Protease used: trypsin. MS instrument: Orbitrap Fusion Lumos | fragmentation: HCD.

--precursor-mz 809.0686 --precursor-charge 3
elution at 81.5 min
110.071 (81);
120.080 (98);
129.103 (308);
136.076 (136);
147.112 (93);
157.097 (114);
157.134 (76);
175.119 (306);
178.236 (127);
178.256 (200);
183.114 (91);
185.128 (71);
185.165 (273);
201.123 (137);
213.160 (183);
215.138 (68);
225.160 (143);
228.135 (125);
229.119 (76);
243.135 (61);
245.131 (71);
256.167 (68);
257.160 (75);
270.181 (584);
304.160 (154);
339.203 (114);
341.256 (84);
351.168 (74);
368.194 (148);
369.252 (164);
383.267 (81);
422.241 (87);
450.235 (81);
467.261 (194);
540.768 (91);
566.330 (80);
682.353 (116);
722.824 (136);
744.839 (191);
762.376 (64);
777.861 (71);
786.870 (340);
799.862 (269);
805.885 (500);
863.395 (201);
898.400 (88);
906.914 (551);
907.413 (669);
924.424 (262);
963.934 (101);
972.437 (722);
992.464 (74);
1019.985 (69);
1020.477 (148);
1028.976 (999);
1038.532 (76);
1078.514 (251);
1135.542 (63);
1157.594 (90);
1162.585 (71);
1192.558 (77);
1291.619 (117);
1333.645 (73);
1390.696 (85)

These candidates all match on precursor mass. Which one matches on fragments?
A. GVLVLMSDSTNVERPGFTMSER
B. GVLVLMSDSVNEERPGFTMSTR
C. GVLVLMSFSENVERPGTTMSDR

A; GVLVLMSDSTNVERPGFTMSER.

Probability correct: 99%
Matched peaks: 175.119 -> y1; 304.160 -> y2; 924.424 -> y8; 540.768 -> y9++; 762.376 -> y13++; 805.885 -> y14++; 863.395 -> y15++; 906.914 -> y16++; 972.437 -> y17++; 1028.976 -> y18++; 1078.514 -> y19++; 157.097 -> b2; 270.181 -> b3; 369.252 -> b4; 907.413 -> y8-NH3; 1192.558 -> y10-NH3; 1291.619 -> y11-NH3; 898.400 -> y16-NH3++; 963.934 -> y17-NH3++; 1019.985 -> y18-H2O++; 1020.477 -> y18-NH3++; 129.103 -> a2; 341.256 -> a4; 185.165 -> internal VL-CO; 201.123 -> internal VE-CO; 213.160 -> internal VL; 229.119 -> internal VE; 245.131 -> internal LM; 120.080 -> immonium F